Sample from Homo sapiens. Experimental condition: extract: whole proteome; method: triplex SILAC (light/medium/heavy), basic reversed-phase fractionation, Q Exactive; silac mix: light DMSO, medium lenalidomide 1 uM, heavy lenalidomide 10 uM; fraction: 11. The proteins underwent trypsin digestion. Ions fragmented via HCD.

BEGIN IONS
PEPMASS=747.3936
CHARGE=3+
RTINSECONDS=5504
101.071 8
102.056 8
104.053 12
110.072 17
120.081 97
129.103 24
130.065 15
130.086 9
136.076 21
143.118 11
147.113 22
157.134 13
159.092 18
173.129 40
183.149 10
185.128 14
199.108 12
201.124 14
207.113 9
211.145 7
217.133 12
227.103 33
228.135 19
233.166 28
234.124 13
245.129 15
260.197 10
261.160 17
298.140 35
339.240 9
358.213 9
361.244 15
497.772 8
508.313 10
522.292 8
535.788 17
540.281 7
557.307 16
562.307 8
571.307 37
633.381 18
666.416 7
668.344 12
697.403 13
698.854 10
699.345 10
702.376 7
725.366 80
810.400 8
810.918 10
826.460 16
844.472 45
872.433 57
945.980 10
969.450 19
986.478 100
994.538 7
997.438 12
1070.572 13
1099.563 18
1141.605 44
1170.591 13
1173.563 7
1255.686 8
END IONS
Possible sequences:
* FPIKWTAPEAINFGC(cam)FTIK (almost certain)
Chemical formula: C108H158N24O26S
Calculated monoisotopic mass: 2239.1500 Da
Bond coverage: 13 of 18
Labelled peaks:
y1 +K: 147.113
y2 +I: 260.197
y3 +T: 361.244
y4 +F: 508.313
y5 +C(cam): 668.344
y6 +G: 725.366
y7 +F: 872.433
y8 +N: 986.478
y9 +I: 1099.563
y10 +A: 1170.591
y12++ +PE: 698.854
b2 +FP: 245.129
b3 +I: 358.213
b7: 844.472
b9 +PE: 1070.572
b9++: 535.788
b10 +A: 1141.605
b10++: 571.307
y1-H2O: 129.103
y1-NH3: 130.086
y8-NH3: 969.450
b7-H2O: 826.460
a2: 217.133
internal AI-CO: 157.134
internal PI-CO: 183.149
internal AI: 185.128
internal PE-CO: 199.108
internal PI: 211.145
internal PE: 227.103
internal IN: 228.135
internal APE: 298.140
internal PIK: 339.240
internal PIKWTA: 697.403
Imm-E: 102.056
Imm-F: 120.081
Imm-W: 159.092